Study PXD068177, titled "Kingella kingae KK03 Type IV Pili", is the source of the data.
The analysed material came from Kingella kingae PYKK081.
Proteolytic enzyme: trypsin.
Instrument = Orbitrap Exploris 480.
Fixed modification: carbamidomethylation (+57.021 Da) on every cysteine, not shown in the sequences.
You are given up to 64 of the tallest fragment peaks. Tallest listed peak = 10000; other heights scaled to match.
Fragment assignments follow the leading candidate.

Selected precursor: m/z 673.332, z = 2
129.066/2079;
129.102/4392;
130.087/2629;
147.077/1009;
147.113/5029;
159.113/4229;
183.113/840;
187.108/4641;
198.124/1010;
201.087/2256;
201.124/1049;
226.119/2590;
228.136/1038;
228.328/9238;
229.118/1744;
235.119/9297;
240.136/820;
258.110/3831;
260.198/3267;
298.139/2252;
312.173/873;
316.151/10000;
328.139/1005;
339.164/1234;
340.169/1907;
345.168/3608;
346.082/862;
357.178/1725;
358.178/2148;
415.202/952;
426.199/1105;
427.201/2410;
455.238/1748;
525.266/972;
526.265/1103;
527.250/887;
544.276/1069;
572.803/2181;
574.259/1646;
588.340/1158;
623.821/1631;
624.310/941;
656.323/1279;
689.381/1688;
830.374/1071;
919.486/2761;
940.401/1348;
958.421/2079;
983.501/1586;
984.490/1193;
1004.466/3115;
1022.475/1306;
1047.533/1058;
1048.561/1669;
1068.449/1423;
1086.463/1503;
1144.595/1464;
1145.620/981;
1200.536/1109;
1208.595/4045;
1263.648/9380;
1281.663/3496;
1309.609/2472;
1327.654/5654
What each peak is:
- 147.113: y1 +K
- 260.198: y2 +I
- 588.340: y5 +AEQ
- 689.381: y6 +T
- 983.501: y8 +FM[Oxidation]
- 1208.595: y10 +PQ
- 235.119: b2 +HP
- 958.421: b8
- 1086.463: b9 +Q
- 129.102: y1-H2O
- 130.087: y1-NH3
- 919.486: y8-CH4SO
- 1144.595: y10-CH4SO
- 345.168: b3-H2O
- 940.401: b8-H2O
- 1022.475: b9-CH4SO
- 1068.449: b9-H2O
Best candidate: HPQFM[Oxidation]TAEQIK
Conf.: 99%
Elemental formula: C59H92N16O18S; Theoretical neutral mass: 1344.6496 Da; Explained intensity: 31%; Cleavages seen: 8 of 10; Protein match: LysM domain/BON superfamily protein (NCTC10529_01113, A0AAX2J3G1); Location: 130-140; Protein's organism: Kingella kingae